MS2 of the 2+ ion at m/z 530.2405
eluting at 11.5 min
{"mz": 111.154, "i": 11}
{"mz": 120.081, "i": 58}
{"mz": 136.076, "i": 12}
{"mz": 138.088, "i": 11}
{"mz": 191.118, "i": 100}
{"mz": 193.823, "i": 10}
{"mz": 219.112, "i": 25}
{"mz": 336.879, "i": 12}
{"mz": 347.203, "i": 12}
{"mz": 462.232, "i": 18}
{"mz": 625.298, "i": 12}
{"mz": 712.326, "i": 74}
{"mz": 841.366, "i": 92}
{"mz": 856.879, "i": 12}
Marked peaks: {"347.203": "y3 +ATR", "462.232": "y4 +D", "625.298": "y5 +Y", "712.326": "y6 +S", "841.366": "y7 +E", "219.112": "b2 +AF", "191.118": "a2", "120.081": "imm. F", "136.076": "imm. Y"}
Top hit: AFESYDATR [near certain]
Chemical formula: C46H66N12O17 | Calculated mass: 1058.4669 Da | Precursor error: -0.4 ppm | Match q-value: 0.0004 | From protein: Phosphoribosylformylglycinamidine synthase (CPZ25_008265, A0A4P9C7C1) | Location: 250-258 | Species: Eubacterium maltosivorans | Stretches of unproven order: A1-F2, A7-R9

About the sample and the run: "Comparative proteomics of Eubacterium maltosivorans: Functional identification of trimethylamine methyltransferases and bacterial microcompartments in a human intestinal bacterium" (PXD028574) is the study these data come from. The sample was obtained from Eubacterium maltosivorans. Proteins were subjected to digestion with trypsin. The fragmentation method was HCD, and the measurements were made on Orbitrap Exploris 480.